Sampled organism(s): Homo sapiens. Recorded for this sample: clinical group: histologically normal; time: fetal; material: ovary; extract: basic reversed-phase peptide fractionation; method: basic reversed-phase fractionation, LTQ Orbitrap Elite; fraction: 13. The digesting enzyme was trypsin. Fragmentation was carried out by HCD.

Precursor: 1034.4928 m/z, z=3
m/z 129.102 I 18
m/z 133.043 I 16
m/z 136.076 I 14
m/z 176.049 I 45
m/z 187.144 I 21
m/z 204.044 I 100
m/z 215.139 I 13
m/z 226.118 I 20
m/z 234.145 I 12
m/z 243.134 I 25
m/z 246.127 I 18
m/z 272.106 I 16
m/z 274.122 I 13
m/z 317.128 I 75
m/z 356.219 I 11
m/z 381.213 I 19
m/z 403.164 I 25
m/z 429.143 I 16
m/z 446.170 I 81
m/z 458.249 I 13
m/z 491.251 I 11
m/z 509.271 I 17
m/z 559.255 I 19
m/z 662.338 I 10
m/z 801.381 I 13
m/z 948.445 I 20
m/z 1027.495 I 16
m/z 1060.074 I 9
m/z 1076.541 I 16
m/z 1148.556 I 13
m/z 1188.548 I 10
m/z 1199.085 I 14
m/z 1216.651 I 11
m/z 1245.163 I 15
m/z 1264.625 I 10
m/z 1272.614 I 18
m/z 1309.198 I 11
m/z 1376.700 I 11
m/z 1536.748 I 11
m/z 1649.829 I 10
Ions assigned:
234.145  y2+ +SK
381.213  y3+ +F
509.271  y4+ +Q
801.381  y6+ +YE
948.445  y7+ +F
1076.541  y8+ +K
1027.495  y16++
1148.556  y18++ +EL
1199.085  y19++ +T
1272.614  y20++ +F
129.102  y1-H2O+
356.219  LEL internal
491.251  ELFT internal
133.043  imm(C(cam))
136.076  imm(Y)
Best hit: [Acetyl]-C[Carbamidomethyl]LELFTELAEDKENYKKFYEQFSK (confidence 0.90)
Theoretical neutral mass: 3100.4740 Da; Explained intensity: 27%; Cleavages seen: 10 of 23; Protein match: Heat shock protein HSP 90-alpha (HSP90AA1, P07900); Location: 420-443; Measured neutral mass: 3100.457 Da; Residues whose order the peaks leave open: C1-L4, E7-L8, A9-K16, Y19-E20, S23-K24